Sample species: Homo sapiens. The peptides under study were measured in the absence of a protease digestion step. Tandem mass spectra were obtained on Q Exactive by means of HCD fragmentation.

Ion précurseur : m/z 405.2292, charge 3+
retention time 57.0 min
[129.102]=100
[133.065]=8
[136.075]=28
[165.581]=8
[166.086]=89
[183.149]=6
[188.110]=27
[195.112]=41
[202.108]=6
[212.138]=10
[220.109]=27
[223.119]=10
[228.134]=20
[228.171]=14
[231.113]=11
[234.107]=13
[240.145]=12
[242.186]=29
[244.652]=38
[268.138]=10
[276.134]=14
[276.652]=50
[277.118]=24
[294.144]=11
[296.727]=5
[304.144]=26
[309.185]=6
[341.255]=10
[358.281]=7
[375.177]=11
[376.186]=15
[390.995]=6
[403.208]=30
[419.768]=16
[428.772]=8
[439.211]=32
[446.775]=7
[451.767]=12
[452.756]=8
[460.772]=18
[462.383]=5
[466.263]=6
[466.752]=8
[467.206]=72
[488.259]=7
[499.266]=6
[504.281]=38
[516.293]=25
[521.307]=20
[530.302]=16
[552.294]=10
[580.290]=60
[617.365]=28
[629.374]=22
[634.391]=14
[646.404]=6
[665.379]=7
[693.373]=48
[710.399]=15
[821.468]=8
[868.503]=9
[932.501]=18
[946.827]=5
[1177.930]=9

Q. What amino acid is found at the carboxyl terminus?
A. The residue is phenylalanine (F).

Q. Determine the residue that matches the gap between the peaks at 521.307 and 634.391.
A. The gap is 113.084, which matches leucine or isoleucine (L/I), residue mass 113.084.

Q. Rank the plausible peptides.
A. M[Oxidation]RYLLKVQF
ID confidence: secure

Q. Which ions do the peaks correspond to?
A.
166.09,y1
467.21,b3
580.29,b4
693.37,b5
504.28,y4-NH3
439.21,a3
403.21,b3-CH4SO
242.19,internal LK
136.08,immonium Y
617.37,y5-NH3
304.14,b2
516.29,b8-NH3²⁺
277.12,y2-NH3
629.37,b5-CH4SO
228.13,internal VQ
521.31,y4
460.77,b7²⁺
376.19,y3-NH3
228.17,internal KV
276.13,y2-H2O
634.39,y5
234.11,b3²⁺
451.77,b7-H2O²⁺
240.15,b2-CH4SO
294.14,y2
341.26,internal LKV
552.29,a4
821.47,b6
665.38,a5
309.19,y5-NH3²⁺

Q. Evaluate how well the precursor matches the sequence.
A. The mass error is -2.6 ppm, as the calculated m/z is 405.2302.

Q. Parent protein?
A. Poly [ADP-ribose] polymerase 2 (PARP2, Q9UGN5), residues 569 to 577.

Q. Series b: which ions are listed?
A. b2, b3, b4, b5, b6 and b7.